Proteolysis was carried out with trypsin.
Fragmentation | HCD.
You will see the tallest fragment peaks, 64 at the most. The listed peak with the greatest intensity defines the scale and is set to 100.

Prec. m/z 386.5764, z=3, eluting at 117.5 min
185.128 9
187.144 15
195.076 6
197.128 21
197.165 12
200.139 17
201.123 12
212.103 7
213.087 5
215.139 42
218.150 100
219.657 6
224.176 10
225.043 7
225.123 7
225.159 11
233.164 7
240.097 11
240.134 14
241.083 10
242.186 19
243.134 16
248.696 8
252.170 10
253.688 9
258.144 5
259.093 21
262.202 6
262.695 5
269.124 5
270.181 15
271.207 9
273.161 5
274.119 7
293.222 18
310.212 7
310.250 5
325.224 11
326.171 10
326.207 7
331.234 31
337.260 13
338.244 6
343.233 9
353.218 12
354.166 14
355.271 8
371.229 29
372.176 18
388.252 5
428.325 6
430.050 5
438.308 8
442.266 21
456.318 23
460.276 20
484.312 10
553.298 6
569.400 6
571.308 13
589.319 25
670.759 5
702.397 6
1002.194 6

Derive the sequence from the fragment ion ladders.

A neutral mass of 1156.707 Da follows from the precursor at m/z 386.5764 with charge 3+.

The y series goes from the C-terminus, and its starting value is water plus a proton (19.018):
y2 218.150: +199.132 = a mass that would fit A + K
y3 331.234: +113.084 = L/I
y4 460.276: +129.042 = E
y5 589.319: +129.043 = E
y6 702.397: +113.078 = L/I
The whole peptide (MH+) lies 455.32 above the last y ion, matching a gap, not read here

b series, reading in from the N-terminus, initial value a proton (1.007):
b2 242.186: +241.179 = a mass that would fit K + L/I
b3 355.271: +113.085 = L/I
b4 456.318: +101.047 = T
b5 569.400: +113.082 = L/I

So far the sequence reads [241.179]LTLEEL[199.132], with masses in place of the unread parts. I and L are not distinguished.

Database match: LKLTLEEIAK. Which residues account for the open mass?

241.179: LK, 241.179 by calculation
199.132: AK, 199.132 by calculation
The peptide's calculated mass is 1156.707 Da.

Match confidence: firm, 99%
Explained peaks:
218.150 y2
331.234 y3
460.276 y4
589.319 y5
702.397 y6
242.186 b2
355.271 b3
456.318 b4
569.400 b5
200.139 y2-H2O
201.123 y2-NH3
442.266 y4-H2O
571.308 y5-H2O
224.176 b2-H2O
225.159 b2-NH3
337.260 b3-H2O
338.244 b3-NH3
438.308 b4-H2O
219.657 b4-H2O(2+)
428.325 a4
185.128 int(IA)
187.144 int(LT-CO)
197.128 int(LT-H2O)
215.139 int(LT)
225.123 int(LE-H2O)
241.083 int(EE-H2O)
243.134 int(LE)
259.093 int(EE)
325.224 int(KLT-H2O)
343.233 int(KLT)
354.166 int(LEE-H2O)
372.176 int(LEE)